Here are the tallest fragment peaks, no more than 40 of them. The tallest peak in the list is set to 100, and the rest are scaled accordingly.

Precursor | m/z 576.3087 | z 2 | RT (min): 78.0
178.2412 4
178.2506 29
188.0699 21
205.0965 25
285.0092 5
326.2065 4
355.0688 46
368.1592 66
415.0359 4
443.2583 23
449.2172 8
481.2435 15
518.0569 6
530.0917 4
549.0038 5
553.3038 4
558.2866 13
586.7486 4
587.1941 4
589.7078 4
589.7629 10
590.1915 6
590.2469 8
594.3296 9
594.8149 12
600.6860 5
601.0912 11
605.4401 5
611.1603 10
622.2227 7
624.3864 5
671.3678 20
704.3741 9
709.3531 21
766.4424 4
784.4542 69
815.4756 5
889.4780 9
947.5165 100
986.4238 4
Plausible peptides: {"GSKVADLLYW": "very high"}
Mods: none
Formula: C55H82N12O15
Monoisotopic mass: 1150.6023 Da
Error: +0.5 ppm
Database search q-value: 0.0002
Organism: Homo sapiens
Stretches of unproven order: G1-A5
Fragment assignments:
m/z 947.5165: b9
m/z 784.4542: b8
m/z 368.1592: y2
m/z 205.0965: y1
m/z 443.2583: b5
m/z 709.3531: y5
m/z 671.3678: b7
m/z 481.2435: y3
m/z 558.2866: b6
m/z 594.3296: y4
m/z 766.4424: b8-H2O

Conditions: Sample source (organism): Homo sapiens. Recorded for this sample: material: CD34-enriched hematopoietic progenitor cells from mobilized blood; clinical group: benign (no hematological malignancy); extract: HLA class I peptides (W6/32 immunoaffinity); method: nano-LC-MS/MS, Orbitrap Fusion Lumos, CID, positive. These are peptides measured without any protease digest. Fragmentation mode: CID.